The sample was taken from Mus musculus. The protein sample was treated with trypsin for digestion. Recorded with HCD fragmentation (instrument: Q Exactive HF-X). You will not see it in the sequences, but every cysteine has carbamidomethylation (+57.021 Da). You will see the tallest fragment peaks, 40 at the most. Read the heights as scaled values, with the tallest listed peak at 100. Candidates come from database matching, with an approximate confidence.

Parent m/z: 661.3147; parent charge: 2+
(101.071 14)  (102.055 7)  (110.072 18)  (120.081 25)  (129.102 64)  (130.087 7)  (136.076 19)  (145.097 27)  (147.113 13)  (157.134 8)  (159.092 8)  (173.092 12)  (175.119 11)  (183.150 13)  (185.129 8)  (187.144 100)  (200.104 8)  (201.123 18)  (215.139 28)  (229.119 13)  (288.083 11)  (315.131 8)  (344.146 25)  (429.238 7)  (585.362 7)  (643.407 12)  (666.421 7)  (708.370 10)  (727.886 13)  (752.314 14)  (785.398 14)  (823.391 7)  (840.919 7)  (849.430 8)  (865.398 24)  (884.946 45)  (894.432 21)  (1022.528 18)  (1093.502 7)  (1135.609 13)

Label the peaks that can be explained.
| m/z | ion |
|---|---|
| 147.113 | y1 +K |
| 752.314 | y6 |
| 865.398 | y7 +L |
| 1093.502 | y9 +DI |
| 229.119 | b2 +LD |
| 344.146 | b3 +D |
| 129.102 | y1-H2O |
| 130.087 | y1-NH3 |
| 201.123 | a2 |
| 102.055 | imm. E |

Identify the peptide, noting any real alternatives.
LDDILTDMEEK
P(correct): 99%
Close rivals: nothing close

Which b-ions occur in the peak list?
b2 and b3.

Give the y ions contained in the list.
y1, y6, y7 and y9.

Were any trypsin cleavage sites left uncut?
No site was missed.